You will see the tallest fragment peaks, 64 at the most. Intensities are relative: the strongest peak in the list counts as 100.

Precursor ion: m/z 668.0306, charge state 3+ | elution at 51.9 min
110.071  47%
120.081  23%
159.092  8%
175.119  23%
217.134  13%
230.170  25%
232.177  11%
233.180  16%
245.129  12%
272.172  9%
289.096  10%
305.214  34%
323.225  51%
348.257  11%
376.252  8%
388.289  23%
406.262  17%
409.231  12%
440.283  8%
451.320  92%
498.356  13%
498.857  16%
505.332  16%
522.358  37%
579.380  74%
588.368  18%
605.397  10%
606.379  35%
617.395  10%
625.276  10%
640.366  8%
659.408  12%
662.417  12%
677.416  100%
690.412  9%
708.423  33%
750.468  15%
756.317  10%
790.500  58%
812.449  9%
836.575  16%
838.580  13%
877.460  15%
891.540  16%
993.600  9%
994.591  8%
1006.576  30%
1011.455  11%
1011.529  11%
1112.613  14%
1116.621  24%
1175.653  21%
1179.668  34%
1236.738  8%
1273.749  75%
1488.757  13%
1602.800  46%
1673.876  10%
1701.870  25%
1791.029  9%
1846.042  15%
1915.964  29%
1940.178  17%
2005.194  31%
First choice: [TMTpro]-TVTALTDC[Carbamidomethyl]QEGAK[TMTpro] 0.99
Mods: a TMTpro tag on the N-terminus, carbamidomethylation on C8 and a TMTpro tag on K13; Elemental formula: C72[13C]14H146N18[15N]4O29S; Theoretical neutral mass: 2001.0698 Da; Error: +0.1 ppm; Matched intensity: 40%; Species: Rattus norvegicus; Neutral mass: 2001.070 Da
Fragment assignments: 677.42: b4, 451.32: y1, 579.38: y3, 790.50: b5, 522.36: y2, 606.38: b3, 305.21: whole tag, 708.42: y4, 1006.58: b7, 588.37: b3-H2O, 406.26: b1, 891.54: b6, 505.33: b2, 659.41: b4-H2O, 690.41: y4-H2O

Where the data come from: The material is from Rattus norvegicus. Conditions of this sample: material: hippocampus; time: aged (70 weeks old at start); tmt mix: ethanol gavage and water gavage rats; fraction: 24. Cleaved with trypsin. What were the spectra measured on? Q Exactive HF.